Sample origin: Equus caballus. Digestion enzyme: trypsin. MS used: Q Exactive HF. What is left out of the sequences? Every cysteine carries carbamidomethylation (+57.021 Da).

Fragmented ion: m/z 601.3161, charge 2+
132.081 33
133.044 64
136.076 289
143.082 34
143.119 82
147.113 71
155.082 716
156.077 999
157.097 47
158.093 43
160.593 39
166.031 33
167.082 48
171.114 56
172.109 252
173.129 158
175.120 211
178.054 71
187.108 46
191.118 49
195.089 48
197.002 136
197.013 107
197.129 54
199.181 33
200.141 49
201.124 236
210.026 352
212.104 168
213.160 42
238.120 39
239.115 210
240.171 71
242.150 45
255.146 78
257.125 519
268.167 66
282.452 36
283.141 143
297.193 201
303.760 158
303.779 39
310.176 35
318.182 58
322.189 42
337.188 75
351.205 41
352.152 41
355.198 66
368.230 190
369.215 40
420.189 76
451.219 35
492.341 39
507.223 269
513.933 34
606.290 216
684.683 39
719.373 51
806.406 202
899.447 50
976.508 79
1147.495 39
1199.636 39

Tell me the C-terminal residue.
Histidine, H.

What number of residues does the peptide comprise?
12 residues in total.

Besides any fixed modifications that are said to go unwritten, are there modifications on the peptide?
No, none to report.

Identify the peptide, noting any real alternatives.
AGPGLSIVSYTH (prob. 99%)

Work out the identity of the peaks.
136.08: immonium Y, 156.08: y1, 212.10: internal-GPG, 239.12: y2-H2O, 255.15: a4, 257.13: y2, 268.17: internal-PGL, 283.14: b4, 352.15: internal-SYT, 355.20: internal-PGLS, 420.19: y3, 451.22: internal-VSYT, 507.22: y4, 606.29: y5, 719.37: y6, 806.41: y7, 976.51: y9

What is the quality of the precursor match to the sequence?
With a calculated m/z of 601.3142, the error comes to +3.1 ppm.

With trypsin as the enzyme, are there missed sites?
It has none.